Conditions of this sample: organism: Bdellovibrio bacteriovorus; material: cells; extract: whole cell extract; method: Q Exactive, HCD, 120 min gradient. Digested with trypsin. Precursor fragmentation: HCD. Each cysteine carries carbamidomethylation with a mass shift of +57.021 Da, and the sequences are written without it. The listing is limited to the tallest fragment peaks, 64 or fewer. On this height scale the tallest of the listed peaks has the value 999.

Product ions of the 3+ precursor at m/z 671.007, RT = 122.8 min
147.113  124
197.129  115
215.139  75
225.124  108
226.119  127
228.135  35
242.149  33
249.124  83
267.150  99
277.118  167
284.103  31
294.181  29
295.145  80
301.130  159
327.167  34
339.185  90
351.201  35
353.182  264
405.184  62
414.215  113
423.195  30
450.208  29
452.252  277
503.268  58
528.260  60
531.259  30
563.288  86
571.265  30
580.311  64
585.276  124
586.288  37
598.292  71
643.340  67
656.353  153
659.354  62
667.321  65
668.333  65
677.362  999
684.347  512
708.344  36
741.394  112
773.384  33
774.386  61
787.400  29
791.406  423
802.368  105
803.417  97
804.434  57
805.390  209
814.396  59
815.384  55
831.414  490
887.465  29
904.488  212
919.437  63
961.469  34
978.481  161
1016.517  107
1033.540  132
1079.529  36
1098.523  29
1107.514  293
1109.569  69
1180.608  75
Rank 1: YHLNGVFFELNPQTGFK (confidence 0.99)
Modifications: none
Elemental formula: C96H135N23O25
Calculated monoisotopic mass: 2009.9999 Da
Share of listed intensity explained: 76%
Source protein: Beta sliding clamp (dnaN, Q6MRS0)
Location: 152-168
Observed mass: 2009.999 Da
Stretches of unproven order: Y1-H2
Annotated peaks: y6 = 677.362, b6 = 684.347, b7 = 831.414, y7 = 791.406, b9 = 1107.514, y4 = 452.252, y8 = 904.488, FE internal = 277.118, b8 = 978.481, b2 = 301.130, a6 = 656.353, y9 = 1033.540, PQ internal = 226.119, b5 = 585.276, y1 = 147.113, b3 = 414.215, y9-NH3 = 1016.517, FF-CO internal = 267.150, a7 = 803.417, y6²⁺ = 339.185, y5-NH3 = 563.288, FE-CO internal = 249.124, FF internal = 295.145, y10 = 1180.608, b6-NH3 = 667.321, y5 = 580.311, y6-H2O = 659.354, y7-NH3 = 774.386, b4 = 528.260, b7-NH3 = 814.396, a9 = 1079.529, LN internal = 228.135, y3 = 351.201, b8-NH3 = 961.469, PQT internal = 327.167, y7-H2O = 773.384, PQTGF internal = 531.259, y8-NH3 = 887.465, y2 = 294.181